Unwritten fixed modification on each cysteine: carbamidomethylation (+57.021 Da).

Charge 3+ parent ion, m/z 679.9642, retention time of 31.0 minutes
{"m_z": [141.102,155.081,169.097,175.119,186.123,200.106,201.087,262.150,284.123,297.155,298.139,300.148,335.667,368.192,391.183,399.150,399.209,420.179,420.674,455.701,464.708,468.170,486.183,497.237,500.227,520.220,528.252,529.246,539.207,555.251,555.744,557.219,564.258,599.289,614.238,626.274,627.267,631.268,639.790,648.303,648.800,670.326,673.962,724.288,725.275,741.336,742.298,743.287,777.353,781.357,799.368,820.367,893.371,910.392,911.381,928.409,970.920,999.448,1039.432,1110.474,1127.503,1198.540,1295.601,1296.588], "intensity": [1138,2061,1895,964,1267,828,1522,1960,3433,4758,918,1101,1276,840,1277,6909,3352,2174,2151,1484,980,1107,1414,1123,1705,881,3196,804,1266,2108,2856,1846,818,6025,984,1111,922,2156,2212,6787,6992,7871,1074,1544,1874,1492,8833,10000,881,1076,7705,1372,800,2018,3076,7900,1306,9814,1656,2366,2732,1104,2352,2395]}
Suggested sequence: PGEDSAGQ[+0.9840]PAQAEEAAEHSR (firm, 98%)
Mods: deamidation on Q8 | Calculated mass: 2036.8672 Da | Error: +1.8 ppm | Protein: Tigger transposable element-derived protein 5 (TIGD5, Q53EQ6) | Residues: 489-508 | Neutral mass: 2036.871 Da
Matched peaks: y1+ (175.12), y2+ (262.15), y3+ (399.21), y3++ (200.11), y4+ (528.25), y5+ (599.29), y5++ (300.15), y6+ (670.33), y6++ (335.67), y7+ (799.37), y8+ (928.41), y8++ (464.71), y9+ (999.45), y9++ (500.23), y10+ (1127.50), y10++ (564.26), y11+ (1198.54), y12+ (1295.60), y12++ (648.30), y14++ (741.34), y16++ (820.37), y19++ (970.92), b2+ (155.08), b3+ (284.12), b4+ (399.15), b5+ (486.18), b6+ (557.22), b7+ (614.24), b8+ (743.29), b10+ (911.38), b11+ (1039.43), b12+ (1110.47), y7-H2O+ (781.36), y7-H2O++ (391.18), y8-H2O+ (910.39), y8-H2O++ (455.70), y10-H2O++ (555.25), y10-NH3++ (555.74), y12-NH3++ (639.79), b5-H2O+ (468.17), b6-H2O+ (539.21), b8-H2O+ (725.28), parent-H2O+++ (673.96), PA-CO internal (141.10), PA internal (169.10), AE internal (201.09), PAQ internal (297.16), Q[+0.9840]PA internal (298.14), PAQA internal (368.19), PAQAE internal (497.24), PAQAEE internal (626.27), y12++ 13C (648.80)

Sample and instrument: This one is from Homo sapiens. Proteins were digested with trypsin. The experiment used HCD for fragmentation.